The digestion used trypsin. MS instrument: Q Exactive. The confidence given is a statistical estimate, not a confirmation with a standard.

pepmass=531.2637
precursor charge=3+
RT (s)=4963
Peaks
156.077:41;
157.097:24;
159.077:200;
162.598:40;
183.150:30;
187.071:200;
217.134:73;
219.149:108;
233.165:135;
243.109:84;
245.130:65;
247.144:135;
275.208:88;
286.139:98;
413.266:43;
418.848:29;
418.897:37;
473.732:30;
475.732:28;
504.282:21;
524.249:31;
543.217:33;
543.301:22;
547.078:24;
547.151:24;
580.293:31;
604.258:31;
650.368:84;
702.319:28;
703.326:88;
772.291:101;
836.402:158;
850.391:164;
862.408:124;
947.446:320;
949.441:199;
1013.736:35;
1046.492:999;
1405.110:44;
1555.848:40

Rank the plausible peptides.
{"DAVFIPSGWDNDKK": "99%"}

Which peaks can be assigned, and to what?
275.208 = y2, 504.282 = y4, 862.408 = y7, 949.441 = y8, 1046.492 = y9, 580.293 = y10^2+, 187.071 = b2, 286.139 = b3, 159.077 = a2, 219.149 = int(VF-CO), 247.144 = int(VF), 543.217 = int(PSGWD)

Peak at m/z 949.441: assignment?
You are looking at y8 at m/z 949.441, which corresponds to the last 8 residues (SGWDNDKK), charge 1+.

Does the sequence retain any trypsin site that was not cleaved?
1 (after K13).

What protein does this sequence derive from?
Dynein light intermediate chain (dync1li2, A0A6P6PQ11, Carassius auratus), residues 301 to 314 (not unique: other genes encoding it, 1).